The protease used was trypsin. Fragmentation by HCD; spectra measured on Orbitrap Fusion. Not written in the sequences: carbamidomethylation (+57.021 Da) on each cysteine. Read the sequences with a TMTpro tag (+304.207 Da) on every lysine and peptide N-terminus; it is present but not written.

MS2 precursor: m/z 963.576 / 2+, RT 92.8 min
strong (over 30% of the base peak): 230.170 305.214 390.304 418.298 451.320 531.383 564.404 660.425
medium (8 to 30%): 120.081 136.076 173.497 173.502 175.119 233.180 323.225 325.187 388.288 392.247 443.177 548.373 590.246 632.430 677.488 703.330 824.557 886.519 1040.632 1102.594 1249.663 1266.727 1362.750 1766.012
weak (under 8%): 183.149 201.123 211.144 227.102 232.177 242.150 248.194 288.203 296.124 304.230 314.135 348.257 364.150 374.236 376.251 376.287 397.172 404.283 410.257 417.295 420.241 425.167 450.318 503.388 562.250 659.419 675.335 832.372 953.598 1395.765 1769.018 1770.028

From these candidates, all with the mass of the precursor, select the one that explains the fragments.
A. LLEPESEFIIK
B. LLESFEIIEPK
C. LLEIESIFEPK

The peptide is LLEPESEFIIK (A).

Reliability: 99%
Annotation:
* 451.320 = y1
* 564.404 = y2
* 677.488 = y3
* 824.557 = y4
* 953.598 = y5
* 1040.632 = y6
* 1266.727 = y8
* 1395.765 = y9
* 418.298 = b1
* 531.383 = b2
* 660.425 = b3
* 886.519 = b5
* 1102.594 = b7
* 1249.663 = b8
* 1362.750 = b9
* 390.304 = a1
* 503.388 = a2
* 632.430 = a3
* 227.102 = EP internal
* 296.124 = PES-H2O internal
* 314.135 = PES internal
* 364.150 = SEF internal
* 443.177 = EPES internal
* 590.246 = PESEF internal
* 703.330 = PESEFI internal
* 120.081 = immonium F
* 305.214 = cleaved tag